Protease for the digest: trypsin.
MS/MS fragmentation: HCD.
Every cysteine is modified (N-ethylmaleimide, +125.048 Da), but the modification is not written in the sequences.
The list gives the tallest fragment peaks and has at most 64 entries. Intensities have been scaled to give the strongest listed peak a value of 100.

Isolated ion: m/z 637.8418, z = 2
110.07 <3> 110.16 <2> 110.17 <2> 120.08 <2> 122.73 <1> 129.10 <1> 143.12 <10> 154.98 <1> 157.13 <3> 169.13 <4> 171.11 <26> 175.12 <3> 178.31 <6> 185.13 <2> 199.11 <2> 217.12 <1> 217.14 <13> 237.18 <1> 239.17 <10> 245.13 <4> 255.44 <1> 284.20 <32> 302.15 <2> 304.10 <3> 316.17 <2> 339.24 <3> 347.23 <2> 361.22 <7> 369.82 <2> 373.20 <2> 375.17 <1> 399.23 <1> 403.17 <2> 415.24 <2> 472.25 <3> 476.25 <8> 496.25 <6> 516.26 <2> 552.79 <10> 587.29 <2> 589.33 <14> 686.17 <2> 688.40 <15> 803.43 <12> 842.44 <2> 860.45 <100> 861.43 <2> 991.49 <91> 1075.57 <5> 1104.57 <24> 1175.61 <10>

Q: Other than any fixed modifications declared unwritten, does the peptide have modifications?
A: The answer is no.

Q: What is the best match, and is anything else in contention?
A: VAIMGDVLDSVR
Match confidence: 99%
Lower-ranked matches: none

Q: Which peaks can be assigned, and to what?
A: 175.12: y1, 361.22: y3, 476.25: y4, 589.33: y5, 688.40: y6, 803.43: y7, 860.45: y8, 991.49: y9, 496.25: y9^2, 1104.57: y10, 552.79: y10^2, 1175.61: y11, 171.11: b2, 284.20: b3, 415.24: b4, 472.25: b5, 587.29: b6, 842.44: y8-H2O, 143.12: a2, 157.13: AI-CO internal, 185.13: AI internal, 217.14: IM-CO internal, 245.13: IM internal, 302.15: IMG internal, 304.10: MGD internal, 316.17: AIM internal

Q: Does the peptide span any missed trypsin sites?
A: Zero missed sites.

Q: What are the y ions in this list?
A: y1, y3, y4, y5, y6, y7, y8, y9, y10 and y11.

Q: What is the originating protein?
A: Acetolactate synthase (Rt10032_c16g5780, A0A511KN07, Rhodotorula toruloides), residues 441 to 452; it is shared, with other genes numbering 3.

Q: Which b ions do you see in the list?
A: b2, b3, b4, b5 and b6.